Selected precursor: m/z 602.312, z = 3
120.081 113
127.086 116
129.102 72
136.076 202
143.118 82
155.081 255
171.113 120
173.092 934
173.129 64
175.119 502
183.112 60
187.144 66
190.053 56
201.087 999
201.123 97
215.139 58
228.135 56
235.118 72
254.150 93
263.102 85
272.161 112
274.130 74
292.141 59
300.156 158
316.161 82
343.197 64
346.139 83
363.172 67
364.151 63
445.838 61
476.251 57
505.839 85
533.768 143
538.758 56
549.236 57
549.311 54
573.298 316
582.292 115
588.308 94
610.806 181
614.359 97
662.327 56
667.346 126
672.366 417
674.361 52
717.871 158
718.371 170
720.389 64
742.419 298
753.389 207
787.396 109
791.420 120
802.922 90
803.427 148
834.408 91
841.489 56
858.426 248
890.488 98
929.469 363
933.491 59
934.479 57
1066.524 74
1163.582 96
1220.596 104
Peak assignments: y1 175.119, y4 476.251, y5 573.298, y6 672.366, y7 787.396, y8 858.426, y9 929.469, y10 1066.524, y10++ 533.768, y11 1163.582, y11++ 582.292, y12 1220.596, y12++ 610.806, y13++ 667.346, y14++ 717.871, y15++ 753.389, y16++ 802.922, b2 201.087, b3 300.156, a2 173.092, a3 272.161, internal GP-CO 127.086, internal VA-CO 143.118, internal GP 155.081, internal VA 171.113, internal TL-CO 187.144, internal TL 215.139, internal PH 235.118, internal GPH 292.141, internal ATLG 343.197, y14++ iso1 718.371, y16++ iso1 803.427
Top candidate: AEVATLGPHAADVPSVDR 99%
Formula: C77H125N23O27
Theoretical neutral mass: 1803.9115 Da
Share of listed intensity explained: 71%
Bonds covered: 14 of 17
Taxon: Salpingoeca rosetta

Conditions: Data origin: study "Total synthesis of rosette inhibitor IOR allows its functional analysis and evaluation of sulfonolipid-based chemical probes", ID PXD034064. Enzymatic digestion was performed using trypsin.